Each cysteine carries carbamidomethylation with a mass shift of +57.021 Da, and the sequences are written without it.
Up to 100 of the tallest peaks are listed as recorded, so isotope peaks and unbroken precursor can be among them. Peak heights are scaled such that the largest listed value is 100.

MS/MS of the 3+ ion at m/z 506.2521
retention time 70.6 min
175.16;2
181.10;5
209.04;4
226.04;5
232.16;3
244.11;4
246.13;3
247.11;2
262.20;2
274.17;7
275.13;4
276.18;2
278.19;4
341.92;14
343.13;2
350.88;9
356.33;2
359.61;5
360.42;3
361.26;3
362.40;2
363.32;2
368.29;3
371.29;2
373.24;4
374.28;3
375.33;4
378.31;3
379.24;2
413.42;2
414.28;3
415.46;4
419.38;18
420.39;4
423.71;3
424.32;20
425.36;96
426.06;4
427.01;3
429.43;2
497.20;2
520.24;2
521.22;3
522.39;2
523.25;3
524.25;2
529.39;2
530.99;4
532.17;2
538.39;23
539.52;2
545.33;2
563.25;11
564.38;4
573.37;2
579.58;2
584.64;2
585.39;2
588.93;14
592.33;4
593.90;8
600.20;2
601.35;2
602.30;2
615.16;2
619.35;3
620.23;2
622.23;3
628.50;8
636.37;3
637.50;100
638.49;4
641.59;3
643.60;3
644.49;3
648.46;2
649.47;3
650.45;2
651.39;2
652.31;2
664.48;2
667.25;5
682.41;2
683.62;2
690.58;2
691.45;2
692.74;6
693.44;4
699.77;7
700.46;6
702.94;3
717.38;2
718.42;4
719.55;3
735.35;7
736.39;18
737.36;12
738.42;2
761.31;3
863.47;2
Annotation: 262.20: y2, 375.33: y3, 563.25: y5, 700.46: y6, 350.88: y6^2, 538.39: y9^2, 588.93: y10^2, 637.50: y11^2, 425.36: y11^3, 341.92: y6-H2O^2, 424.32: y7^2 or b4-H2O, 628.50: b11^2 or y11-H2O^2, 564.38: y5 isotope
Ranking:
1) ENPTVEFHTSISR [firm]
Formula: C65H101N19O23
Theoretical neutral mass: 1515.7318 Da
Precursor error: +1.8 ppm
Explained intensity: 52%
Bond coverage: 7 of 12
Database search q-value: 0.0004
From protein: Peptide chain release factor 3 (prfC, Q6ML87)
Order not fixed by the main ion series: E1-N2, V5-F7, T9-S10, S12-R13

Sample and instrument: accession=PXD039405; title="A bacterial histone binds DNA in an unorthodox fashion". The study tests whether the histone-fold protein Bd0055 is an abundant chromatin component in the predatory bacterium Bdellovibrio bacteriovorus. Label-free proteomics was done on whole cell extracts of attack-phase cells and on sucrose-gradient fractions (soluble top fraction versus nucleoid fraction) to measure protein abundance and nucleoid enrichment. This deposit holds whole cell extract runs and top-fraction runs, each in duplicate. Experimental condition: organism: Bdellovibrio bacteriovorus; material: cells; extract: sucrose gradient top fraction (soluble cytosolic proteins); method: LTQ Orbitrap Velos, CID, 120 min stepped gradient. Proteolysis was carried out with trypsin. Precursor fragmentation: CID. MS2 resolution: low (0.5 m/z tolerance).